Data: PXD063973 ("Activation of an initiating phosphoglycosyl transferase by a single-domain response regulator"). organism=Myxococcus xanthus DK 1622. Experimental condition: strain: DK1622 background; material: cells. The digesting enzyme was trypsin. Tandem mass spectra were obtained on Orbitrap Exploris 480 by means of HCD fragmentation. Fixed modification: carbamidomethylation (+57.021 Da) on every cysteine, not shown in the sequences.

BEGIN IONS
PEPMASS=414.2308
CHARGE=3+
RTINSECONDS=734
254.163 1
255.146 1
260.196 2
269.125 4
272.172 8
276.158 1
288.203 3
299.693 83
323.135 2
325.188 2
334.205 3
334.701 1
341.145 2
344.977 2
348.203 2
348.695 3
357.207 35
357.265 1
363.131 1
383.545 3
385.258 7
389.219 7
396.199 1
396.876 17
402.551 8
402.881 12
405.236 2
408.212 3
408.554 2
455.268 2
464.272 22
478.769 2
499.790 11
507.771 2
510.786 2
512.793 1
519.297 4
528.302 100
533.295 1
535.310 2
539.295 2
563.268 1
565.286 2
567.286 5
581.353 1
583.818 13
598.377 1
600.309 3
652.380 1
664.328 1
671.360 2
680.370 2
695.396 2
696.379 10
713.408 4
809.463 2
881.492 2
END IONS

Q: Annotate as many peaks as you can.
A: 288.203: y2, 385.258: y3, 598.377: y5, 299.693: y5^2+, 713.408: y6, 357.207: y6^2+, 464.272: y8^2+, 499.790: y9^2+, 528.302: y10^2+, 581.353: y5-17, 696.379: y6-17, 348.695: y6-17^2+, 809.463: y7-17, 405.236: y7-17^2+, 455.268: y8-18^2+, 519.297: y10-18^2+, 583.818: y11-17^2+, 408.554: prec-17^3+, 254.163: internal RP

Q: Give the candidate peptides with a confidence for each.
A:
1) GQGATLN[+0.9840]GRPLR 0.99